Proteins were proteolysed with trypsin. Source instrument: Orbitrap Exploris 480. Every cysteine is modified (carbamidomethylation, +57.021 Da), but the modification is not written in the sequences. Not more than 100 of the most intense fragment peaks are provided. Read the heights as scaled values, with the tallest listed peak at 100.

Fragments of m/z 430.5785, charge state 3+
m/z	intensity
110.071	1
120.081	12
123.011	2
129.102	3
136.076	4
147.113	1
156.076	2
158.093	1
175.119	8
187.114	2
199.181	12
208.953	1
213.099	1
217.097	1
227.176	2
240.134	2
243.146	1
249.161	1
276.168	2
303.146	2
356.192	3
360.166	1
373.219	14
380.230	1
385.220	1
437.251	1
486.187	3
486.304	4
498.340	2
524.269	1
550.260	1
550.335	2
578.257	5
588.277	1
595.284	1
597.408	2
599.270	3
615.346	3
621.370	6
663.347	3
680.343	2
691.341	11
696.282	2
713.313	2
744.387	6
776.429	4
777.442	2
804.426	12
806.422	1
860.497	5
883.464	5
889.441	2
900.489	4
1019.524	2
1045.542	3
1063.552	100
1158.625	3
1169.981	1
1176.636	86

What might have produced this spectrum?
  LLYREELPTR [0.99]

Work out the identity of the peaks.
{"y1": 175.12, "y2": 276.17, "y3": 373.22, "y3^2": 187.11, "y4": 486.30, "y5": 615.35, "y6": 744.39, "y7": 900.49, "y8": 1063.55, "y9": 1176.64, "b2": 227.18, "b6": 804.43, "y1-NH3": 158.09, "y3-NH3": 356.19, "y7-NH3": 883.46, "y8-H2O": 1045.54, "y9-H2O": 1158.63, "a2": 199.18, "a6": 776.43, "internal YREE": 578.26, "immonium Y": 136.08}

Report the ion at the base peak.
Assignment for m/z 1063.552: y8, i.e. the last 8 residues (YREELPTR), charge 1+.

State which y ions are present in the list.
y1, y2, y3, y4, y5, y6, y7, y8 and y9.

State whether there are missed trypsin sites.
Number missed: 1, directly after R4.

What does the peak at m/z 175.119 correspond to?
m/z 175.119 is identified as y1, representing the last residue (R), charge 1+.